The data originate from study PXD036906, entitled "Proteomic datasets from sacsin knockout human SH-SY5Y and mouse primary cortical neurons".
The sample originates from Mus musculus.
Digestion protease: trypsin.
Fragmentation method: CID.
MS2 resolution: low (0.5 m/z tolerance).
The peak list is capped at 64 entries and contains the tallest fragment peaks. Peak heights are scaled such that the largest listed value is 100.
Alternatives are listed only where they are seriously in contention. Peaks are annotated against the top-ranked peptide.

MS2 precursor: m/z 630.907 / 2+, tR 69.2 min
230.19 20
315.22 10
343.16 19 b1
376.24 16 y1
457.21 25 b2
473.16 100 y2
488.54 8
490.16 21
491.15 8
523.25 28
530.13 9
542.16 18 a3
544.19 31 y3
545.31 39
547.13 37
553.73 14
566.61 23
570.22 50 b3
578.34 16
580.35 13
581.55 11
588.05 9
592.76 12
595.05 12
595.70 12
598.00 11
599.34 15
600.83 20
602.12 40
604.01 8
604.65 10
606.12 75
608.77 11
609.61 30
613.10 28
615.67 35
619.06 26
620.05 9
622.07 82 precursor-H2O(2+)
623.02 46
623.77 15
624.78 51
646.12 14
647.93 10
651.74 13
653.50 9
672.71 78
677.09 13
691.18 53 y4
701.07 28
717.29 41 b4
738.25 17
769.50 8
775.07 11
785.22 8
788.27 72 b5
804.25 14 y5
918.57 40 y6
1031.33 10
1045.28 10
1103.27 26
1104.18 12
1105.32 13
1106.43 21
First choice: (tmt)-LNIFAPK(tmt)
Certainty: 0.99
Also possible: none close
Modified residues: a TMT 6/10/11-plex tag on the N-terminus and a TMT 6/10/11-plex tag on K7
Monoisotopic mass: 1259.8007 Da
Share of listed intensity explained: 35%
Bond coverage: 6 of 6
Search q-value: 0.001
Order taken from the database: none